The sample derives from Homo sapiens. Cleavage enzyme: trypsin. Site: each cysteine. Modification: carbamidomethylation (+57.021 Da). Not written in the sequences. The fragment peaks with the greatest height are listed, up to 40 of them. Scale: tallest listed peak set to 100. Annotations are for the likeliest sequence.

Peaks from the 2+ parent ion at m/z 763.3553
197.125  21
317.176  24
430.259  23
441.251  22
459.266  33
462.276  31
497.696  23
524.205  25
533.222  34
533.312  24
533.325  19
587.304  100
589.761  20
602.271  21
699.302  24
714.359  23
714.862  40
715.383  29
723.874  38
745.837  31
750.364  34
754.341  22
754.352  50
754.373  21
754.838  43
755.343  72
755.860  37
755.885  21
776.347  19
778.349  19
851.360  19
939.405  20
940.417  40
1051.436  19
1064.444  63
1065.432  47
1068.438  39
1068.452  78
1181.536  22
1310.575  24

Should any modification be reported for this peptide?
Yes, the peptide bears phosphorylation on Y7.

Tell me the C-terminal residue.
Residue: lysine (K).

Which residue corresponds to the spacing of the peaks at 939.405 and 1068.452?
Subtraction gives 129.047, which matches the residue mass of glutamate (E) (129.043).

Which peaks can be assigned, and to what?
462.276 = y4 | 533.312 = y5 | 776.347 = y6 | 939.405 = y7 | 1068.452 = y8 | 1181.536 = y9 | 1310.575 = y10 | 699.302 = y11²⁺ | 587.304 = b5 | 750.364 = b6 | 1064.444 = b8 | 1051.436 = y8-NH3 | 524.205 = b8-NH3²⁺ | 317.176 = a3 | 714.359 = prec-H3PO4²⁺ | 754.352 = prec-H2O²⁺ | 754.838 = prec-NH3²⁺ | 714.862 = prec-H3PO4²⁺ 13C | 755.343 = prec-NH3²⁺ 13C

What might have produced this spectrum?
KSEIEYY(ph)AMLAK - 0.98

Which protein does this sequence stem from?
Large ribosomal subunit protein eL30 (RPL30, P62888), residues 57 to 68.

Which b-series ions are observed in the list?
b5, b6 and b8.

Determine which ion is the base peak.
The signal at m/z 587.304 corresponds to b5, namely the first 5 residues (KSEIE), charge 1+.

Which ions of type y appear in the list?
y4, y5, y6, y7, y8, y9, y10 and y11.